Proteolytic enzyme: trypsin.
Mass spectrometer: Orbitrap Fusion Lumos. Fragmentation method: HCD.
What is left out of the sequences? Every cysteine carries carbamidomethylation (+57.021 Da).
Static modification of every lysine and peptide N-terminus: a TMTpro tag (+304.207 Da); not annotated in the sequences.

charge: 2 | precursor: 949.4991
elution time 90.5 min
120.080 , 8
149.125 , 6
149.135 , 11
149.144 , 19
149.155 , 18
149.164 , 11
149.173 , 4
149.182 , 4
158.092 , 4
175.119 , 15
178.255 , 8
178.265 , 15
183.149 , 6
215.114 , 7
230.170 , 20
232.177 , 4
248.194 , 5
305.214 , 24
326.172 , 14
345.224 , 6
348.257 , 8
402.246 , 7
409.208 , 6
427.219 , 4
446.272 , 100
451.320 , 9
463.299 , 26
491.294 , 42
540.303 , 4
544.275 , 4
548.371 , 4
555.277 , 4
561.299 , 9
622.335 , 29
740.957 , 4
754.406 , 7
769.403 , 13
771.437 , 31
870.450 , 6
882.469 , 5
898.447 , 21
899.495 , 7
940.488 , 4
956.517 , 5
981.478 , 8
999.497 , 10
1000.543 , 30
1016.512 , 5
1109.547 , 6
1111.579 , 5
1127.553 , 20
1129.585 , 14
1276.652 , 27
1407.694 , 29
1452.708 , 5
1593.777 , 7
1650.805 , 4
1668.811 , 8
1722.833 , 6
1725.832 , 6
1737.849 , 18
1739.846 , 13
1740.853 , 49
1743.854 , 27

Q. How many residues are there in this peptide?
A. It contains 13 residues.

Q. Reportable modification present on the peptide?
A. No, nothing to report.

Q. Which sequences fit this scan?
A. WMFETQPLDTLGR
Confidence in the match: confident, 99%

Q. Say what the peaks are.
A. 446.272: y4+, 491.294: b1+, 771.437: y7+, 1000.543: y9+, 1407.694: y12+, 622.335: b2+, 1276.652: y11+, 463.299: a1+, 305.214: cleaved tag, 898.447: b4+, 1127.553: b6+, 175.119: y1+, 1129.585: y10+, 326.172: internal PLD, 769.403: b3+, 999.497: b5+, 561.299: y5+, 981.478: b5-H2O+, 120.080: F immonium, 215.114: y2-NH3+, 899.495: y8+, 754.406: y7-NH3+, 345.224: y3+, 1109.547: b6-H2O+, 870.450: a4+, 882.469: y8-NH3+, 1111.579: y10-H2O+, 1452.708: b9+, 158.092: y1-NH3+, 544.275: y5-NH3+, 540.303: internal PLDTL, 427.219: internal PLDT, 940.488: precursor-H2O++

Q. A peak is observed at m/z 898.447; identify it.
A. m/z 898.447 = b4+; the first 4 residues (WMFE), charge 1+.

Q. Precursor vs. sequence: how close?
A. We calculate m/z 949.4937, so the error is +5.7 ppm.